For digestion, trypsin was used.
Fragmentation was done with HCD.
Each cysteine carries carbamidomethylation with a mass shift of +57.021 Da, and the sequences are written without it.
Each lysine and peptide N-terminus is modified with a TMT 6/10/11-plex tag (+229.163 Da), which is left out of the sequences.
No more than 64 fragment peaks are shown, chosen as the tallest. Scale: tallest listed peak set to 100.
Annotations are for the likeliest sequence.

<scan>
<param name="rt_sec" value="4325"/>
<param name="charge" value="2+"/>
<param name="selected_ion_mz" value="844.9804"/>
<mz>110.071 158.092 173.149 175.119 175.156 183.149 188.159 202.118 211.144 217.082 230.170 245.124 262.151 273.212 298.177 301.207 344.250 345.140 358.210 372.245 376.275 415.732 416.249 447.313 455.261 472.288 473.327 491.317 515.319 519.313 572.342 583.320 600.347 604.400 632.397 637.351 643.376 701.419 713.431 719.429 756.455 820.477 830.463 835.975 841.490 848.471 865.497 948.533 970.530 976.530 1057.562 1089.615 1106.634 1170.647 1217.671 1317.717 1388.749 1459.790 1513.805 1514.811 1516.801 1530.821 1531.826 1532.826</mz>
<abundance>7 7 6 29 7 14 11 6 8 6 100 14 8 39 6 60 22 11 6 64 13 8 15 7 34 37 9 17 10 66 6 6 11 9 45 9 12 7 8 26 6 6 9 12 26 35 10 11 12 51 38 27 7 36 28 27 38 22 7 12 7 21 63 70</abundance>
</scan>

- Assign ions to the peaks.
  175.119 y1 +R | 262.151 y2 +S | 472.288 y4 +PL | 600.347 y5 +Q | 713.431 y6 +L | 841.490 y7 +Q | 970.530 y8 +E | 1057.562 y9 +S | 1170.647 y10 +L | 1317.717 y11 +F | 1388.749 y12 +A | 301.207 b1 +A | 372.245 b2 +A | 519.313 b3 +F | 632.397 b4 +L | 719.429 b5 +S | 848.471 b6 +E | 976.530 b7 +Q | 1089.615 b8 +L | 1217.671 b9 +Q | 158.092 y1-NH3 | 245.124 y2-NH3 | 358.210 y3-NH3 | 455.261 y4-NH3 | 583.320 y5-NH3 | 701.419 b5-H2O | 830.463 b6-H2O | 273.212 a1 | 344.250 a2 | 491.317 a3 | 604.400 a4 | 820.477 a6 | 948.533 a7 | 835.975 precursor-H2O^2 | 183.149 internal-PL-CO | 211.144 internal-PL | 217.082 internal-SE | 298.177 internal-PLS | 345.140 internal-SEQ | 230.170 cleaved tag

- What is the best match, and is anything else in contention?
  AAFLSEQLQPLSR (secure)